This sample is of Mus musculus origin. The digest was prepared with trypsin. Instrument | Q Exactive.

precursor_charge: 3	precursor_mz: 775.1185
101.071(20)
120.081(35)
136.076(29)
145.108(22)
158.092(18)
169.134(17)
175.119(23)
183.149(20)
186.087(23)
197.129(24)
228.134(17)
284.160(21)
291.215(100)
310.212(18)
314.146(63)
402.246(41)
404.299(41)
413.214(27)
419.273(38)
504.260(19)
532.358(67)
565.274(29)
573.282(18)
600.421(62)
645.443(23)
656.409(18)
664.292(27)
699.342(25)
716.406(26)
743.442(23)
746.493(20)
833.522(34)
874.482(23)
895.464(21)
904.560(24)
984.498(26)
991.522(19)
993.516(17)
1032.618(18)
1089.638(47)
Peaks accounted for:
291.215 y1 +K(+144.10)
419.273 y2 +Q
532.358 y3 +L
645.443 y4 +L
746.493 y5 +T
833.522 y6 +S
904.560 y7 +A
1032.618 y9 +GA
1089.638 y10 +G
186.087 b2 +NA
314.146 b3 +Q
413.214 b4 +V
699.342 b7 +AQS
895.464 b9 +PV
402.246 y2-17
991.522 b10-17
158.092 a2
169.134 internal PV-28
197.129 internal PV
228.134 internal QV
284.160 internal SPV
310.212 internal PVL
101.071 Q immonium
145.108 whole tag
Peptide call: NAQVAQSPVLLLGGAASTLLQK(+144.10)
How sure: 0.99
Other possibilities: none close
Monoisotopic mass: 2322.3393 Da | Precursor mass error: -2.4 ppm | Matched intensity: 63% | Bonds covered: 14 of 21 | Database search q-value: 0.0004 | Taxon: Mus musculus